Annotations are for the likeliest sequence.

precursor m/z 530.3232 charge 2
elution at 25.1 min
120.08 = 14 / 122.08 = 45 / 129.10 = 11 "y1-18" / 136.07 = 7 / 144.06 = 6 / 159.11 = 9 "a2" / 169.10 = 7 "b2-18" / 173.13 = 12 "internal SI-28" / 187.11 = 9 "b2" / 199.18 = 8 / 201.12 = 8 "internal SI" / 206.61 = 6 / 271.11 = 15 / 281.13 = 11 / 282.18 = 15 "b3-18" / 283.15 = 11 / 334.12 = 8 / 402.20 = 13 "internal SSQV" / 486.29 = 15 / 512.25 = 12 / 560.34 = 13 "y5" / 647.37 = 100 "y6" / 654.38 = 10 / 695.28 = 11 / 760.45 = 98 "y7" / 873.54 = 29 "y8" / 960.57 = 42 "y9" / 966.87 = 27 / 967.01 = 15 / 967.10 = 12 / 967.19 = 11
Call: VSILSSQVVK
Estimated confidence: 99%
Next best: nothing close
PTMs: none; Monoisotopic mass: 1058.6336 Da; Explained intensity: 60%; Bond coverage: 5 of 9; Source protein: TOG domain-containing protein (SS50377_13006, V6LRQ9); Position in protein: 206-215; Precursor neutral mass: 1058.632 Da; Residues the ladder does not order: S6-K10

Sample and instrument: Derived from Spironucleus salmonicida. Sample details: extract: native anti-HA co-immunoprecipitation eluate. Proteolysis: trypsin. What were the spectra measured on? Orbitrap Fusion Lumos.